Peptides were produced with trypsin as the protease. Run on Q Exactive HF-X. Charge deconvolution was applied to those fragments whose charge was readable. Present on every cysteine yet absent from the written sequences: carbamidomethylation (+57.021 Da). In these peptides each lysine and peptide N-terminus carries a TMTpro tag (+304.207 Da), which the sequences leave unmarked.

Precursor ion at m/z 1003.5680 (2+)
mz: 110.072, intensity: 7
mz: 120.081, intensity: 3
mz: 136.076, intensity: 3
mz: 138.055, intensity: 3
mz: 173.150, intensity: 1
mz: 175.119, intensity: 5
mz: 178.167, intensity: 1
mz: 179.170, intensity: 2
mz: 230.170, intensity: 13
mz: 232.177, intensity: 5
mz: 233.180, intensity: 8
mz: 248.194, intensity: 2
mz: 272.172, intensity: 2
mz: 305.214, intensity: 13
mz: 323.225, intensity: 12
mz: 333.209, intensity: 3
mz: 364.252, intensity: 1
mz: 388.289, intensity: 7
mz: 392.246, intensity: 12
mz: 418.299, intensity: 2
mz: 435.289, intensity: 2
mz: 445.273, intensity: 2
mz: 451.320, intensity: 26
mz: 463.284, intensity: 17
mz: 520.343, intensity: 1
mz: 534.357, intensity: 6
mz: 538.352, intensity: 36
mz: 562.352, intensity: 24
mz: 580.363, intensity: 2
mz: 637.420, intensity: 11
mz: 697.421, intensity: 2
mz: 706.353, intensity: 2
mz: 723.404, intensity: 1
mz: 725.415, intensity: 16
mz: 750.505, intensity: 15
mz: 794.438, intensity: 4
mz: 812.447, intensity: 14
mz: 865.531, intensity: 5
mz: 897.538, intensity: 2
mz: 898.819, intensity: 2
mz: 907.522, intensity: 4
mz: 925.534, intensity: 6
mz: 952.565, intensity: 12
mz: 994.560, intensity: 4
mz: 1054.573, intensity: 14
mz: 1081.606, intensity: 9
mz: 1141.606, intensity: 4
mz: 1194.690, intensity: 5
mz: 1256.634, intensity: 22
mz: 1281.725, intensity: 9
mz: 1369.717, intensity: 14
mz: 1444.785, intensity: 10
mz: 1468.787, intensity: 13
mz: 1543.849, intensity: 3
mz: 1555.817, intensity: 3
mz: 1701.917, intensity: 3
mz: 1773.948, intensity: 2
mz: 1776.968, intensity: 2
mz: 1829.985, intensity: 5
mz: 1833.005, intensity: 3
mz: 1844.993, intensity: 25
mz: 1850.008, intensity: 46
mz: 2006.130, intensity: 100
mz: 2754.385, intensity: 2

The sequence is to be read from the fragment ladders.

Neutral precursor mass: 2005.121 Da, from m/z 1003.5680 at charge 2+.

The y series goes from the C-terminus, and its starting value is water plus a proton (19.018):
y1 451.320: +432.302 = K(+304.21)
y2 538.352: +87.032 = S
y3 637.420: +99.068 = V
y4 750.505: +113.085 = L/I
y5 865.531: +115.026 = D
y6 952.565: +87.034 = S
y7 1081.606: +129.041 = E
y8 1194.690: +113.084 = L/I
y9 1281.725: +87.035 = S
y10 1444.785: +163.060 = Y
y11 1543.849: +99.064 = V
Gap between the last y ion and the whole peptide (MH+): 462.28 = possibly A + S, or G + T, after taking off the terminal +304.21

With a proton (1.007) as the starting point, the b ladder from the N-terminus reads:
b1 392.246: +391.239 = S with the terminal +304.21
b2 463.284: +71.038 = A
b3 562.352: +99.068 = V
b4 725.415: +163.063 = Y
b5 812.447: +87.032 = S
b6 925.534: +113.087 = L/I
b7 1054.573: +129.039 = E
b8 1141.606: +87.033 = S
b9 1256.634: +115.028 = D
b10 1369.717: +113.083 = L/I
b11 1468.787: +99.070 = V
b12 1555.817: +87.030 = S
Delta mass, final b ion to full peptide (MH+ minus water): 432.30 = K(+304.21)

Peptide match SAVYSLESDLVSK; calc. mass 2005.123 Da. The ladders do not distinguish L from I.

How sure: 99%
Explained peaks: y1 at 451.320 | y2 at 538.352 | y3 at 637.420 | y4 at 750.505 | y5 at 865.531 | y6 at 952.565 | y7 at 1081.606 | y8 at 1194.690 | y9 at 1281.725 | y10 at 1444.785 | y11 at 1543.849 | b1 at 392.246 | b2 at 463.284 | b3 at 562.352 | b4 at 725.415 | b5 at 812.447 | b6 at 925.534 | b7 at 1054.573 | b8 at 1141.606 | b9 at 1256.634 | b10 at 1369.717 | b11 at 1468.787 | b12 at 1555.817 | y2-H2O at 520.343 | b2-H2O at 445.273 | b5-H2O at 794.438 | b6-H2O at 907.522 | a1 at 364.252 | a2 at 435.289 | a3 at 534.357 | a4 at 697.421 | a6 at 897.538 | prec-H2O^2 at 994.560 | prec at 2006.130 | imm. Y at 136.076 | tag ion at 305.214